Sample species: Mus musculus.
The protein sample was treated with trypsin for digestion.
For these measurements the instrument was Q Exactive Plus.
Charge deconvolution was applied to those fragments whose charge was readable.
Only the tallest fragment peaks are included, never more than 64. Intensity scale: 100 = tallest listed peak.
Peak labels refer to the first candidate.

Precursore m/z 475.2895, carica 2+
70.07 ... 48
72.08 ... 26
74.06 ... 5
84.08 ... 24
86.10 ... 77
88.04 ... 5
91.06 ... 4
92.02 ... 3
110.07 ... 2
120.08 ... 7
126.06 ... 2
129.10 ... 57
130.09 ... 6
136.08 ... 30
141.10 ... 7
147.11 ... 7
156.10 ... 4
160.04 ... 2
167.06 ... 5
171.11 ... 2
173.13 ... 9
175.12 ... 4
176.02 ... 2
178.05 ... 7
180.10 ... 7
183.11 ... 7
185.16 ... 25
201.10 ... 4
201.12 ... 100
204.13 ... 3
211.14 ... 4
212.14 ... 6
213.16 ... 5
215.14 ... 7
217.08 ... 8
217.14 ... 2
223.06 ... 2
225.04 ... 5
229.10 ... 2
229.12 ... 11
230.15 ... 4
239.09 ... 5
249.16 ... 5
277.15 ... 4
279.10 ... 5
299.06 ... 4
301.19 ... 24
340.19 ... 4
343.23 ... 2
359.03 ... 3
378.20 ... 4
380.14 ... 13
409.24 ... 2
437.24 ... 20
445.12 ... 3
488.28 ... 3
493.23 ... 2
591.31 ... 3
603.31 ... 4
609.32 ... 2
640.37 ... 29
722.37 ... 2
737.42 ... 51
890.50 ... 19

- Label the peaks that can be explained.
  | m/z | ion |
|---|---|
| 147.11 | y1+ |
| 204.13 | y2+ |
| 301.19 | y3+ |
| 640.37 | y6+ |
| 737.42 | y7+ |
| 213.16 | b2+ |
| 129.10 | y1-H2O+ |
| 130.09 | y1-NH3+ |
| 185.16 | a2+ |
| 340.19 | PLE internal |
| 437.24 | PPLE internal |
| 70.07 | imm(P) |
| 72.08 | imm(V) |
| 84.08 | imm(K-NH3) |
| 86.10 | imm(L/I) |

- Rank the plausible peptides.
  VLPPLEPGK
Assignment confidence: very high, 98%
Could also be: none in contention

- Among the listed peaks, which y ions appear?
  y1, y2, y3, y6 and y7.

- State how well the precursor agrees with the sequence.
  We calculate m/z 475.2895, so the error is 0.0 ppm.

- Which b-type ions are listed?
  b2.

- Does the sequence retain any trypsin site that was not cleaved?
  Count: 0.